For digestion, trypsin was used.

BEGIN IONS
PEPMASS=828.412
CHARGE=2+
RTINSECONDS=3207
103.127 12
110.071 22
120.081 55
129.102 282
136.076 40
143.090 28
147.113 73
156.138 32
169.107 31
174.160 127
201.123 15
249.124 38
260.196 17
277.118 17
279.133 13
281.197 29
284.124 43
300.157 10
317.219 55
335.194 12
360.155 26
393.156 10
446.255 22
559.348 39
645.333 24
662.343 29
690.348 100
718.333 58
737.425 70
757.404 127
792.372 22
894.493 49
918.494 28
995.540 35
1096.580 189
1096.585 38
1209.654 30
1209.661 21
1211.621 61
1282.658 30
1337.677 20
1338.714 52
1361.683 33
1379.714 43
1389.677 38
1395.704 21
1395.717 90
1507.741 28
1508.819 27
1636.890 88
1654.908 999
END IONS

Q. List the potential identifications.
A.
1. FEPADTTFVAELTSK (prob. 99%)

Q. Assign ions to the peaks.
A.
120.081 → imm. F
129.102 → y1-H2O+
147.113 → y1+
249.124 → a2+
277.118 → b2+
335.194 → y3+
690.348 → y13++
894.493 → y8+
995.540 → y9+
1096.585 → y10+
1211.621 → y11+
1282.658 → y12+
1361.683 → y13-H2O+
1379.714 → y13+

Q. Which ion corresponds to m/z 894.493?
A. The m/z 894.493 peak is y8+, meaning the last 8 residues (FVAELTSK), charge 1+.